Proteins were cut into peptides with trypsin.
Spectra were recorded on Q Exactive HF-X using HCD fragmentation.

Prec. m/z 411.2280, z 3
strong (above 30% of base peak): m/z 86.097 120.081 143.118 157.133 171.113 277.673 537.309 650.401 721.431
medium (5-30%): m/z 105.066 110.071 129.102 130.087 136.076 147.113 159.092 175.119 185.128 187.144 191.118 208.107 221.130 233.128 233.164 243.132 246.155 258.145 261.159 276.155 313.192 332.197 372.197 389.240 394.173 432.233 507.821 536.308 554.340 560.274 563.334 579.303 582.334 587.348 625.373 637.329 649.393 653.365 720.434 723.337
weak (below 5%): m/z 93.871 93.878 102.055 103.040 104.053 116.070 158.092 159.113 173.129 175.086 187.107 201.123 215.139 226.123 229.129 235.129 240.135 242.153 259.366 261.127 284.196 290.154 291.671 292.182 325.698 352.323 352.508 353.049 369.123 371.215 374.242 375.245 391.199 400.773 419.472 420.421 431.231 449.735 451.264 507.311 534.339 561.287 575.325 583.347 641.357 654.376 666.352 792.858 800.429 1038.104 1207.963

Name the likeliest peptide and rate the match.
#1 ASRGPIAFWAR - high, 99%

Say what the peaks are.
175.119 y1, 246.155 y2, 432.233 y3, 579.303 y4, 290.154 y4++, 537.309 y9++, 158.092 b3++, 372.197 b4, 235.129 b5++, 582.334 b6, 291.671 b6++, 653.365 b7, 229.129 y2-NH3, 208.107 y3-NH3++, 226.123 b5-H2O++, 554.340 a6, 625.373 a7, 332.197 IAF internal, 86.097 L/I immonium, 120.081 F immonium, 159.092 W immonium
Another precursor seems to contribute: VAIFIEK, charge 2, m/z 410.25; its peaks: 147.113 y1, 171.113 b2, 276.155 y2, 284.196 b3, 389.240 y3, 536.308 y4, 649.393 y5